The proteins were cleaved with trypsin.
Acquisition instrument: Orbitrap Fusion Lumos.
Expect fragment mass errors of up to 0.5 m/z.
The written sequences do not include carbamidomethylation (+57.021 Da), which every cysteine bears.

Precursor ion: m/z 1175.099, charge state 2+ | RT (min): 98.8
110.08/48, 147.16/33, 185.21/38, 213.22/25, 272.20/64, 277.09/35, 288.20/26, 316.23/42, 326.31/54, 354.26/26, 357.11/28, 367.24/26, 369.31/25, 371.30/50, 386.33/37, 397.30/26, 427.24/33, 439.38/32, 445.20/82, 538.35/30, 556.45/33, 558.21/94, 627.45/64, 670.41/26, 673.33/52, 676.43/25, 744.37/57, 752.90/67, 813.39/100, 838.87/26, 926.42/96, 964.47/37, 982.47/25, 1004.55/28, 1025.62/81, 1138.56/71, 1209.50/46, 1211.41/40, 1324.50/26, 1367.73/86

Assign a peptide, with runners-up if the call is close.
1) (-17.03)-QGFELDATHGTAIVLGEAGINPR (0.99)

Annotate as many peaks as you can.
immonium H 110.08; y2 272.20; a3 288.20; b3 316.23; y3-17 369.31; y3 386.33; b4-18 427.24; b4 445.20; y5-18 538.35; y5 556.45; b5 558.21; y6 627.45; b6 673.33; b7 744.37; y15(2+) 752.90; y8 813.39; y17(2+) 838.87; y9 926.42; b9-18 964.47; b9 982.47; y10 1025.62; y11 1138.56; y12 1209.50; b12 1211.41; b13 1324.50; y14 1367.73

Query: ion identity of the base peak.
The peak at m/z 813.39 belongs to y8, i.e. the last 8 residues (GEAGINPR), charge 1+.